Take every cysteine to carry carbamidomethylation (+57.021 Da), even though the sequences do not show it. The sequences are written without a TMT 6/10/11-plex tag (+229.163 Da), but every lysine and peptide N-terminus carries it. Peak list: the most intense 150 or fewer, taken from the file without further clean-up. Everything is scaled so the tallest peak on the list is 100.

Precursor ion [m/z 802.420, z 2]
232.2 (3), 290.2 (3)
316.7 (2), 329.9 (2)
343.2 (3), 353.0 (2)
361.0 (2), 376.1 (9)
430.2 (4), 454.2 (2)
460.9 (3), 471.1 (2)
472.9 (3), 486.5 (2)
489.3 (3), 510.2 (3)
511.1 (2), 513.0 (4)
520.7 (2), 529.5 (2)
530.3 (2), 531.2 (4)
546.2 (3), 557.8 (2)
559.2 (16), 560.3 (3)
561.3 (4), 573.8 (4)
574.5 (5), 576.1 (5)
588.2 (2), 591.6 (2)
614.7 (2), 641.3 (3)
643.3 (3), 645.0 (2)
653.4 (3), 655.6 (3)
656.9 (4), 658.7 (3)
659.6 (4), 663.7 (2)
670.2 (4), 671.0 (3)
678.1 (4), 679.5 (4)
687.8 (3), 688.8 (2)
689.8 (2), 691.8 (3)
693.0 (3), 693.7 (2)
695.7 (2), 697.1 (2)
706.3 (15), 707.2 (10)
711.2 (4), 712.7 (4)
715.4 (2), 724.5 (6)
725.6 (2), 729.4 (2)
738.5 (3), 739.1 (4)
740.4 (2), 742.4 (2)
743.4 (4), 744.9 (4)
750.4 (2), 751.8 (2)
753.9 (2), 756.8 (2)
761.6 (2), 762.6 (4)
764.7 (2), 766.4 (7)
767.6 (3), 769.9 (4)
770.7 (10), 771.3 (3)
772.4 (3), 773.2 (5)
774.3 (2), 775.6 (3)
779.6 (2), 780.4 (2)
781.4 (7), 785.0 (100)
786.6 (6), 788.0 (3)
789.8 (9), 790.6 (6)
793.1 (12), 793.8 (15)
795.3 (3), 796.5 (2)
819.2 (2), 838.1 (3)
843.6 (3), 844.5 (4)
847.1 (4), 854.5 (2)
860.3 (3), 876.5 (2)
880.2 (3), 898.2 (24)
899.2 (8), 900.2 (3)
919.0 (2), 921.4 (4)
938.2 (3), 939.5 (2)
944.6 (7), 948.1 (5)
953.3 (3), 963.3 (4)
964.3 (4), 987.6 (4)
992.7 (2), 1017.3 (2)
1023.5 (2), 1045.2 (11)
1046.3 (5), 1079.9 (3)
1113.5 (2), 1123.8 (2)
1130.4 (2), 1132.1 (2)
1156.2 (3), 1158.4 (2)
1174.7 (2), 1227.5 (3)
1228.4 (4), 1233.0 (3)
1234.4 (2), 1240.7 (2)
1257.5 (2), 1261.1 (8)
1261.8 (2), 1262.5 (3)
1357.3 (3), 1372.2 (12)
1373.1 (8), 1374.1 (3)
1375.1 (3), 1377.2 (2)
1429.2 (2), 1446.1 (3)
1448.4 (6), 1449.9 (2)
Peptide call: LSEFPPASQADGR, probability 90%
PTMs: only the fixed ones
Chemical formula: C67[13C]4H111N18[15N]O23
Calculated monoisotopic mass: 1602.8205 Da
Intensity explained: 32%
Bond coverage: 6 of 12
Peak annotations:
232.2	y2
343.2	b1
430.2	b2
531.2	a3
546.2	y5
559.2	b3
560.3	b3 iso1
706.3	b4
785.0	b5-H2O
793.1	p-H2O++
898.2	y9
899.2	y9 iso1
1045.2	y10
1046.3	y10 iso1

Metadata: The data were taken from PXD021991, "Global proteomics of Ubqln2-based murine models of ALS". The study covers Homo sapiens and Mus musculus. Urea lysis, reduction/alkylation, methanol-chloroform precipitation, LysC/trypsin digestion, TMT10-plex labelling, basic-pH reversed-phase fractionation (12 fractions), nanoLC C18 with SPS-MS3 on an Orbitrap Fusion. Proteolysis was carried out with trypsin. Fragmented by CID. Fragments were measured at unit resolution, so match them within 0.5 m/z.